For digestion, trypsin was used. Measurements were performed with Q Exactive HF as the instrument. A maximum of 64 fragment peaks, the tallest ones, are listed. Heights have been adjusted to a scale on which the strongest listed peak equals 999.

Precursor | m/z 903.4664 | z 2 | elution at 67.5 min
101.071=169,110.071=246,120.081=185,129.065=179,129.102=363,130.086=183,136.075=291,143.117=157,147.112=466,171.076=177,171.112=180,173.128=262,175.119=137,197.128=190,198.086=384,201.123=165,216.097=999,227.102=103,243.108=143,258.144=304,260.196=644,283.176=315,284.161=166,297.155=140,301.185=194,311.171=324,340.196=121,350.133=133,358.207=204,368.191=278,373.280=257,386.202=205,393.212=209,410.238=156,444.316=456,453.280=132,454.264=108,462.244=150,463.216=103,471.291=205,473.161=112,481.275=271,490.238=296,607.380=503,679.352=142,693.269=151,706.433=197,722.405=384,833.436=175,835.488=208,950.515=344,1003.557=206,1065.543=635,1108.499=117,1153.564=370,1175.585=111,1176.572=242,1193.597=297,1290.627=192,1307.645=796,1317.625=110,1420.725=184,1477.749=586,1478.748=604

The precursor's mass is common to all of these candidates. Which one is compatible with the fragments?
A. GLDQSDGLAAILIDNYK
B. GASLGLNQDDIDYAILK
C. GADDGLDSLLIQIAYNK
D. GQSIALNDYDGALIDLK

B. How many b and y ions match? 2 for A, 16 for B, 2 for C and 4 for D.

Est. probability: 99%
Labelled peaks: a2 = 101.071; b2 = 129.065; y1-H2O = 129.102; y1-NH3 = 130.086; imm(Y) = 136.075; int LG-CO = 143.117; y1 = 147.112; int LG = 171.112; int SL-CO = 173.128; b3-H2O = 198.086; int SL = 201.123; b3 = 216.097; int NQ = 243.108; int SLG = 258.144; y2 = 260.196; b4-H2O = 311.171; int DYA = 350.133; a5 = 358.207; b5-H2O = 368.191; y3 = 373.280; b5 = 386.202; y4 = 444.316; int IDYA = 463.216; int NQDD = 473.161; b6-H2O = 481.275; y5 = 607.380; y6 = 722.405; y7 = 835.488; y8 = 950.515; y9 = 1065.543; y10-H2O = 1175.585; y10-NH3 = 1176.572; y10 = 1193.597; y11-NH3 = 1290.627; y11 = 1307.645; y12 = 1420.725; y13 = 1477.749; y13 13C = 1478.748